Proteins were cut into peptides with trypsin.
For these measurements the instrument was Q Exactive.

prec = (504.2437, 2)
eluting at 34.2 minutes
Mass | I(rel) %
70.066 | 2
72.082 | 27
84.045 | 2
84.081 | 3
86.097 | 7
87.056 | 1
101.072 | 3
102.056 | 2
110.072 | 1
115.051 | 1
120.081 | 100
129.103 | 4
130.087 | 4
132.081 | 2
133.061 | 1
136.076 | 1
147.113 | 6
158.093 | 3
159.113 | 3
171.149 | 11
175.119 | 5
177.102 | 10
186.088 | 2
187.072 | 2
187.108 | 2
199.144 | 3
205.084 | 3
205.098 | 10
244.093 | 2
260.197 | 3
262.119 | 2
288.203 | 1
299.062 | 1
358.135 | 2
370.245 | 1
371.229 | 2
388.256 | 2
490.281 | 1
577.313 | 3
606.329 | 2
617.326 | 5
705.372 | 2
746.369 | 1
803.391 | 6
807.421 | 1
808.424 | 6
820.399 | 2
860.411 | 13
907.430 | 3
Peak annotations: [(147.113, "y1"), (260.197, "y2"), (388.256, "y3"), (617.326, "y5"), (746.369, "y6"), (803.391, "y7"), (860.411, "y8"), (205.098, "b2"), (262.119, "b3"), (129.103, "y1-H2O"), (130.087, "y1-NH3"), (370.245, "y3-H2O"), (371.229, "y3-NH3"), (177.102, "a2"), (115.051, "int. GG"), (187.072, "int. GE"), (244.093, "int. EN"), (358.135, "int. NDQ"), (84.045, "immonium E-H2O"), (84.081, "immonium K-NH3"), (86.097, "immonium L/I"), (87.056, "immonium N"), (101.072, "immonium Q"), (102.056, "immonium E"), (120.081, "immonium F")]
Leading candidate: FGGENDQLK
Confidence in the match: 0.99
Other contenders: none
Explained intensity: 69%; Backbone bonds with an ion: 7 of 8; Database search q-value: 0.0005; Measured neutral mass: 1006.473 Da; Order not shown by the fragments: N5-D6